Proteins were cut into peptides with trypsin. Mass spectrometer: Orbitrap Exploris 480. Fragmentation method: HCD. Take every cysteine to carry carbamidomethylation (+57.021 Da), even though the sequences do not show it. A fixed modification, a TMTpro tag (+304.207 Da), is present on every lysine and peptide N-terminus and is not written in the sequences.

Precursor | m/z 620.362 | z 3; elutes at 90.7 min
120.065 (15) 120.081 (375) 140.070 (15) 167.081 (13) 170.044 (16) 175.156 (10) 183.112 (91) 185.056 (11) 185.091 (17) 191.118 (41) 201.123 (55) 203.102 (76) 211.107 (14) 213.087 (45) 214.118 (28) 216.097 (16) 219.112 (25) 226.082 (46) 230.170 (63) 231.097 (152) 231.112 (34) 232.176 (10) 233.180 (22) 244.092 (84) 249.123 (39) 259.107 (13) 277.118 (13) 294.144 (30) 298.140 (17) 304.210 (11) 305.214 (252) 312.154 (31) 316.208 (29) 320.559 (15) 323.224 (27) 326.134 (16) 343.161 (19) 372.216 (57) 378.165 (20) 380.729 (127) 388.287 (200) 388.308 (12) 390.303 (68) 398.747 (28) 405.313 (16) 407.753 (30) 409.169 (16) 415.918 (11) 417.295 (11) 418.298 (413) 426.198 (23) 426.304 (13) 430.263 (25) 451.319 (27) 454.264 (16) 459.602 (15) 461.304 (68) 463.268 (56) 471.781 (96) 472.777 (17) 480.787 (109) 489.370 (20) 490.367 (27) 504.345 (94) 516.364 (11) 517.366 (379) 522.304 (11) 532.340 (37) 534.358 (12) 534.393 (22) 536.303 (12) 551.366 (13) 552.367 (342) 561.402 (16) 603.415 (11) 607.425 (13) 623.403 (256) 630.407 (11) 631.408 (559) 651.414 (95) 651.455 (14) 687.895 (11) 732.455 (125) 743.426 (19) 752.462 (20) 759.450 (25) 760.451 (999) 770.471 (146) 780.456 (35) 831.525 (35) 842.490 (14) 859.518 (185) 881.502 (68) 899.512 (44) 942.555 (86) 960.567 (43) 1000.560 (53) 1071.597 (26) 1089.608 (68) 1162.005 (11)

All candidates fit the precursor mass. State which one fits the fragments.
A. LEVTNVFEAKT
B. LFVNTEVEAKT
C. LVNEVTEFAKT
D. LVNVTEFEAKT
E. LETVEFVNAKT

LVNEVTEFAKT, listed as C. Matched b and y ions stand at 7 for A, 5 for B, 13 for C, 10 for D and 4 for E.

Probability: 99%
Assignments: y(1) at 120.07; imm. F at 120.08; int. VT-H2O at 183.11; int. FA-CO at 191.12; int. VT at 201.12; int. TE-CO at 203.10; int. TE-H2O at 213.09; int. VN at 214.12; int. NE-CO at 216.10; int. FA at 219.11; int. NE-H2O at 226.08; int. TE at 231.10; int. NE at 244.09; int. EF-CO at 249.12; int. EF-H2O at 259.11; int. EF at 277.12; whole tag at 305.21; int. VNE at 343.16; int. TEF at 378.17; a(1) at 390.30; b(1) at 418.30; a(2) at 489.37; int. AK at 504.35; b(2) at 517.37; y(2)-H2O at 534.36; y(2) at 552.37; a(3) at 603.42; y(3) at 623.40; b(3) at 631.41; int. FAK at 651.41; a(4) at 732.46; b(4)-NH3 at 743.43; y(4)-H2O at 752.46; b(4) at 760.45; y(4) at 770.47; int. EFAK at 780.46; a(5) at 831.53; b(5)-NH3 at 842.49; b(5) at 859.52; y(5)-H2O at 881.50; y(5) at 899.51; b(6)-H2O at 942.56; b(6) at 960.57; y(6) at 1000.56; b(7)-H2O at 1071.60; b(7) at 1089.61